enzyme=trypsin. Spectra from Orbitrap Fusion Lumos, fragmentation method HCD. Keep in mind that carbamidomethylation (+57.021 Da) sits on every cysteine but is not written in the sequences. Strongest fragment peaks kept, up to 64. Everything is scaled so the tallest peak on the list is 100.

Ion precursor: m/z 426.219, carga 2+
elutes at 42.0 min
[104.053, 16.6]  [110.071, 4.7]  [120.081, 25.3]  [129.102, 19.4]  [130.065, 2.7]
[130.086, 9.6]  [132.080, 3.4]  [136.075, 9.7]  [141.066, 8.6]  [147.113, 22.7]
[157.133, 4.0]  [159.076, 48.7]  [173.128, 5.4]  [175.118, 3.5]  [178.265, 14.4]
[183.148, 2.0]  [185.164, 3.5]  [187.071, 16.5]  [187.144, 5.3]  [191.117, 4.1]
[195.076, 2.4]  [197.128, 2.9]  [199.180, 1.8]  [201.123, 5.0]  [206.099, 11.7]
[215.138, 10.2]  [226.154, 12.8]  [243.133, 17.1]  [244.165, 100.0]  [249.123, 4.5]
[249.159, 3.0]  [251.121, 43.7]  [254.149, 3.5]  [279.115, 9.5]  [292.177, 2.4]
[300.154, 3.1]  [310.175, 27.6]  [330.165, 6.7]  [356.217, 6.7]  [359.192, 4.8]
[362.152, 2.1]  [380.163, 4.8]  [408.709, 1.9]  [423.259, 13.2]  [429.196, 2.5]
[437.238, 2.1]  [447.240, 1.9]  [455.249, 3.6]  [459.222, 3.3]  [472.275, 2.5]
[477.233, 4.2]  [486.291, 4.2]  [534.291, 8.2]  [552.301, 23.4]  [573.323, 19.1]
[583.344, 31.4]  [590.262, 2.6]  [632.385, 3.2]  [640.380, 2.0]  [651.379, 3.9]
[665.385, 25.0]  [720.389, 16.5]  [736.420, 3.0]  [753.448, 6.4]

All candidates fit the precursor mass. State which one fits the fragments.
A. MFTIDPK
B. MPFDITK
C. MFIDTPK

Option A.

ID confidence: 0.99
Annotated peaks:
M immonium 104.053
F immonium 120.081
y1-18 129.102
y1-17 130.086
y1 147.113
int(TI-28) 187.144
int(TI-18) 197.128
int(TI) 215.138
y2-18 226.154
y2 244.165
int(FT) 249.123
a2 251.121
b2 279.115
int(TID) 330.165
y3 359.192
b3-18 362.152
b3 380.163
y4-17 455.249
y4 472.275
int(FTID) 477.233
y5 573.323
b5-18 590.262
y6 720.389
Likely interfering peptide: DALEIYK (2+, m/z 426.23): b2 187.071, b3 300.154, y2 310.175, y3 423.259, b4 429.196, y4 552.301, y5 665.385, y6 736.420